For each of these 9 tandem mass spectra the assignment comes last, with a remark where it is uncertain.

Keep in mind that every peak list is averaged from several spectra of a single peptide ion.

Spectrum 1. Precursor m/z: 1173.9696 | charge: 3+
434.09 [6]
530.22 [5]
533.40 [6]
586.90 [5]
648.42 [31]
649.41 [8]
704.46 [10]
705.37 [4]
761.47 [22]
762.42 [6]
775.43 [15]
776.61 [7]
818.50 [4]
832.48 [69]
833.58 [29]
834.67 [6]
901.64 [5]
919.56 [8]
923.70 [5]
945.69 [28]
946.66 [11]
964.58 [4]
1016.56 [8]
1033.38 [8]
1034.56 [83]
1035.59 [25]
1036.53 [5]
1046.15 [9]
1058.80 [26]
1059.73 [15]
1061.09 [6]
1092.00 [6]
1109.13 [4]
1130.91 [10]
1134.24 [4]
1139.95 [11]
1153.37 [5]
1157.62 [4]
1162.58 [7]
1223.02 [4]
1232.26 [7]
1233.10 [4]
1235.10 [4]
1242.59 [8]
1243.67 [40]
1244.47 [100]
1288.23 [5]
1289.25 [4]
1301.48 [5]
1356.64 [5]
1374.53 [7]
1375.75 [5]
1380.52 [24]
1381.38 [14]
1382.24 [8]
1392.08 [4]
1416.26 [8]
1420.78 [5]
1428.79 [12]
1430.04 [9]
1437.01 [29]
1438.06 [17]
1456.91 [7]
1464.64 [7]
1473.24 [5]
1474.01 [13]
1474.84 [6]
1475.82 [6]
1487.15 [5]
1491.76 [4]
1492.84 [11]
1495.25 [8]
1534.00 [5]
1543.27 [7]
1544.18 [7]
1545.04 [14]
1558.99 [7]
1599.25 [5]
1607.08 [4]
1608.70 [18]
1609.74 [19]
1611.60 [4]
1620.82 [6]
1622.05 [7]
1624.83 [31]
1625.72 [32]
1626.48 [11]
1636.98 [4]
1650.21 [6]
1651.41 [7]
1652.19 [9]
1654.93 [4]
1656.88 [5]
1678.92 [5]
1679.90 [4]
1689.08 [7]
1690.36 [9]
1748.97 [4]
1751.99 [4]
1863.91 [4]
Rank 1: [iTRAQ8plex]-EVDIGTDPNEVFQDVEWAILIGAK[iTRAQ8plex]PR, 0.99
Modifications: an iTRAQ 8-plex tag on the N-terminus and an iTRAQ 8-plex tag on K24
Order not fixed by the main ion series: E1-V2, P8-V11, V15-E16, A18-I19, P25-R26
Peak assignments:
b2 533.40
b3 648.42
b3 13C 649.41
y3 704.46
y3 13C 705.37
b4 761.47
b4 13C 762.42
y4 775.43
y4 13C 776.61
b5 818.50
y5 832.48
y5 13C 833.58
b6 919.56
y6 945.69
y6 13C 946.66
b7-H2O 1016.56
b7 1034.56
b7 13C 1035.59
y7 1058.80
y7 13C 1059.73
b17-H2O(2+) 1130.91
b17(2+) 1139.95
y19(2+) 1243.67
b20(2+) 1288.23
y20(2+) 1301.48
b10-H2O 1356.64
y22(2+) 1380.52
y10 1428.79
y23(2+) 1437.01
b11 1474.01
b11 13C 1474.84
b12 1620.82
b24(2+) 1624.83
b13 1748.97
b14 1863.91

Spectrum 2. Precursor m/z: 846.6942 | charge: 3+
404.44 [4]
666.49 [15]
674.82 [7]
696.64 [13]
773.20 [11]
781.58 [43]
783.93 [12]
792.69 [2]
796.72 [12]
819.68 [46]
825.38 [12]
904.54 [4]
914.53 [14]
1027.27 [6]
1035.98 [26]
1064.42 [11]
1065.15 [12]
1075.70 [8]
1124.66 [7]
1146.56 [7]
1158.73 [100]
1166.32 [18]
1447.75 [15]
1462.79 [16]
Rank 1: [iTRAQ8plex]-EVASPGMGGGGMGGMGGMGGMGGMGF, 0.60
Peak assignments:
b13(2+) 696.64
b16(2+) 819.68
b18-H2O(2+) 904.54
b21-H2O(2+) 1027.27
b21(2+) 1035.98
b22(2+) 1064.42
y13 1146.56
b24(2+) 1158.73

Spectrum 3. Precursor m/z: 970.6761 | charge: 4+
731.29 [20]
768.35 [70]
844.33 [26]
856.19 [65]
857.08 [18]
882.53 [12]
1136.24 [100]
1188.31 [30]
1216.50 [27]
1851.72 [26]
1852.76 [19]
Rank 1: [iTRAQ8plex]-LPAETGEDDDTGFDEC[Carbamidomethyl]IVPC[Carbamidomethyl]DMNLITDDDFR, 0.60
Peak assignments:
y6 768.35
y14(2+) 856.19
y19(2+) 1188.31
y20(2+) 1216.50

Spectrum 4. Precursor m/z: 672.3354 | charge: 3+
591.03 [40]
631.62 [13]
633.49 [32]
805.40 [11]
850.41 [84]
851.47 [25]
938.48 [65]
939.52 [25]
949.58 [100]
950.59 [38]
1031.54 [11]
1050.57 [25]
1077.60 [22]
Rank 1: [iTRAQ8plex]-ITNC[Carbamidomethyl]GVQDSTQIHTH, 0.90
Modifications: an iTRAQ 8-plex tag on the N-terminus and carbamidomethylation on C4
Order not fixed by the main ion series: I1-N3, C4-G5, D8-H15
Peak assignments:
b9-H2O(2+) 631.62
b3 633.49
y7-H2O 805.40
b5 850.41
b5 13C 851.47
y8 938.48
y8 13C 939.52
b6 949.58
b6 13C 950.59
b7 1077.60

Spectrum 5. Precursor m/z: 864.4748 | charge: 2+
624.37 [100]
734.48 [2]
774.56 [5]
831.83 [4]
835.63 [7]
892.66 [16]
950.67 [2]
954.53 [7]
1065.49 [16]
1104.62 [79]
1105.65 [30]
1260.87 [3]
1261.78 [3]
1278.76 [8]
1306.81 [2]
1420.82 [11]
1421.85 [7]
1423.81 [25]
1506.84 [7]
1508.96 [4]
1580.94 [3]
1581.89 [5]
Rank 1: [iTRAQ8plex]-GFDPDNDLVK[iTRAQ8plex], 0.90
Modifications: an iTRAQ 8-plex tag on the N-terminus and an iTRAQ 8-plex tag on K10
Order not fixed by the main ion series: G1-D3, P4-D5, L8-K10
Peak assignments:
b3 624.37
y5 892.66
b6 950.67
b7 1065.49
y7 1104.62
y7 13C 1105.65

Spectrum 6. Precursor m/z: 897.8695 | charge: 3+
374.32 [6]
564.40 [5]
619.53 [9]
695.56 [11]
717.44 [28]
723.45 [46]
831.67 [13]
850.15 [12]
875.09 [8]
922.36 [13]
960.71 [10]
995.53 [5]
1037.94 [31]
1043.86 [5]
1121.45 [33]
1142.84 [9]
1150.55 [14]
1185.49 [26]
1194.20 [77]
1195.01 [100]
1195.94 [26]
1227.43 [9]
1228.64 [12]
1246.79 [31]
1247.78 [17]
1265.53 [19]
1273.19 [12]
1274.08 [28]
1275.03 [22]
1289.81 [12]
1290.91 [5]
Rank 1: [iTRAQ8plex]-SLLVIETADRPGLVVEMIK[iTRAQ8plex], 0.90
Modifications: an iTRAQ 8-plex tag on the N-terminus and an iTRAQ 8-plex tag on K19
Order not fixed by the main ion series: I5-D9, P11-E16
Peak assignments:
y2 564.40
y3 695.56
b4 717.44
y10(2+) 723.45
y16(2+) 1037.94
b18(2+) 1121.45
y18(2+) 1150.55
b9 1246.79
b9 13C 1247.78
y9 1289.81
y9 13C 1290.91

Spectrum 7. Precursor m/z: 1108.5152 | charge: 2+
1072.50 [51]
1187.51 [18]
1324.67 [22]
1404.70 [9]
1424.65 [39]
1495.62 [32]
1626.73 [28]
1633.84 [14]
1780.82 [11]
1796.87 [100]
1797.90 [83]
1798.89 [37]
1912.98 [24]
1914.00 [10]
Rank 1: [iTRAQ8plex]-DGLMATHDEETENFFR, 0.90
Modifications: an iTRAQ 8-plex tag on the N-terminus
Order not fixed by the main ion series: G2-L3, T6-E12, N13-R16
Peak assignments:
y11 1424.65
y12 1495.62
y13 1626.73
b12 1633.84
y15 1796.87
y15 13C 1797.90

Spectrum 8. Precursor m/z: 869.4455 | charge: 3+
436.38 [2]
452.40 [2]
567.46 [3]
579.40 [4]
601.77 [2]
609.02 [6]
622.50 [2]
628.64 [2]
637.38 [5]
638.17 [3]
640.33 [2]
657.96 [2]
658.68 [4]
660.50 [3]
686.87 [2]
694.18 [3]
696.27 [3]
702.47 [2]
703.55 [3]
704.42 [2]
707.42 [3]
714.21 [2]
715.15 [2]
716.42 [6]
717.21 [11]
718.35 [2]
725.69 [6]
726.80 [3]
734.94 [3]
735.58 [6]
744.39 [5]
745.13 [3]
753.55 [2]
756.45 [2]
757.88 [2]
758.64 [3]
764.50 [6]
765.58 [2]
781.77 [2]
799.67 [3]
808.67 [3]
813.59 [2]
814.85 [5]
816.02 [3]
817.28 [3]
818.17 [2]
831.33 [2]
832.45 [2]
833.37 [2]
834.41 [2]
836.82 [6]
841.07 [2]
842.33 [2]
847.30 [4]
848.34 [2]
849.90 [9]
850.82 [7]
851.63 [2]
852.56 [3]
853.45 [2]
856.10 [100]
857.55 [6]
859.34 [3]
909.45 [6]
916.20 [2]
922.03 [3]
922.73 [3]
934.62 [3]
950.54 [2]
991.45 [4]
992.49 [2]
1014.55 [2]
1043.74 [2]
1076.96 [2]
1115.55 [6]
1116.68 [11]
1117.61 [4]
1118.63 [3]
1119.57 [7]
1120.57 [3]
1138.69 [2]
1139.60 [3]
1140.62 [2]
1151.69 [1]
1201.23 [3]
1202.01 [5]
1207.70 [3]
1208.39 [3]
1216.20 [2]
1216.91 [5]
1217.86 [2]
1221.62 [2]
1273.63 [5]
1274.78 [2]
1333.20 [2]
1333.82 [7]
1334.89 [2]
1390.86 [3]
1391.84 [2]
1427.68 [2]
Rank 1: [iTRAQ8plex]-SVC[Carbamidomethyl]EEPITLGPQGGLGQGM[Oxidation]SIR, 0.90
Modifications: an iTRAQ 8-plex tag on the N-terminus, carbamidomethylation on C3 and oxidation on M19
Order not fixed by the main ion series: S1-E5, P6-L9, P11-Q12, G13-L15, G18-M19, S20-R22
Peak assignments:
y5 579.40
y13(2+) 637.38
y6 707.42
y17(2+) 849.90
b14-H2O(2+) 856.10
b5 909.45
b15(2+) 922.03
y10 991.45
y10 13C 992.49
b19(2+) 1116.68
y13 1273.63
y13 13C 1274.78
b9 1333.82
b9 13C 1334.89
b10 1390.86
b10 13C 1391.84

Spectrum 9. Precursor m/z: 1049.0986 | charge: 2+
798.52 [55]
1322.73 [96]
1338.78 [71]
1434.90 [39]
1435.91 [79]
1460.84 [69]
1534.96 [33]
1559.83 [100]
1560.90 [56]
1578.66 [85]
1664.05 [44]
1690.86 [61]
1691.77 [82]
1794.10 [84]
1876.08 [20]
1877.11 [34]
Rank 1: [iTRAQ8plex]-EEVLGSDIAEIVSK[iTRAQ8plex], 0.90
Modifications: an iTRAQ 8-plex tag on the N-terminus and an iTRAQ 8-plex tag on K14
Order not fixed by the main ion series: G5-I11, S13-K14
Peak assignments:
y10 1322.73
y11 1435.91
b11 1460.84
y12 1534.96
b12 1559.83
b12 13C 1560.90
y13 1664.05

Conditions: The analysed material came from Arabidopsis thaliana. Fragmentation used: CID. The fragment scans are low resolution (about ±0.5 m/z).